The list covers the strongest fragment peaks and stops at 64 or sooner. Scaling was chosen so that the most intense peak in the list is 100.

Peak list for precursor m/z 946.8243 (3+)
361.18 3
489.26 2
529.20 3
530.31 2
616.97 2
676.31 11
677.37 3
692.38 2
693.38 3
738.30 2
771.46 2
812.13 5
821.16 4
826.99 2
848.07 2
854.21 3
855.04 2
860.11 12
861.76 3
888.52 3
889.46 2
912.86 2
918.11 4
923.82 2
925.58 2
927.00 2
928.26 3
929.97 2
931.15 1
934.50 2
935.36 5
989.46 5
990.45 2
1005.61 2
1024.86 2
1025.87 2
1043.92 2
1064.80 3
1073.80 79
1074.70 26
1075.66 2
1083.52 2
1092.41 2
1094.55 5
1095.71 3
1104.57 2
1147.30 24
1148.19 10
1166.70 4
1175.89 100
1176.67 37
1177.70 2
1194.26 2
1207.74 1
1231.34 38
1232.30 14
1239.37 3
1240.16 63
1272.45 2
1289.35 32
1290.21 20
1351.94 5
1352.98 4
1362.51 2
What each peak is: {"692.38": "y6", "888.52": "y8 +PV", "989.46": "y9 +T", "616.97": "y11++ +KD", "812.13": "y15++", "918.11": "y17++ +LV", "1073.80": "y20++ +PTI", "1147.30": "y21++ +F", "1175.89": "y22++ +G", "1289.35": "y24++ +VQ", "860.11": "y24+++", "361.18": "b3 +FNV", "489.26": "b4 +Q", "693.38": "b6 +GF", "925.58": "b17++", "1166.70": "y22-H2O++", "529.20": "b5-NH3", "676.31": "b6-NH3", "677.37": "b6-NH3 13C", "889.46": "y8 13C", "990.45": "y9 13C"}
Plausible peptides: {"FNVQGFPTILVFGADKDTPVPYEGAR": "99%"}
Mods: none
Cleavages seen: 11 of 25
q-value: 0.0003
Protein match: protein disulfide-isomerase (KIW84_020884, A0A9D4Y8K6)
Position in protein: 227-252
Measured neutral mass: 2837.451 Da
Stretches of unproven order: F1-N2, P7-I9, L10-V11, F12-D15, K16-D17, P19-V20, P21-R26

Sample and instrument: This one is from Lathyrus oleraceus. Experimental condition: strain: k-3358 (low responsive); material: root; treatment: non-inoculated control; time: 4 weeks growth; medium: non-sterile soil. Cleavage enzyme: trypsin. Which instrument and fragmentation? LTQ Orbitrap and CID. MS2 resolution: low (0.5 m/z tolerance).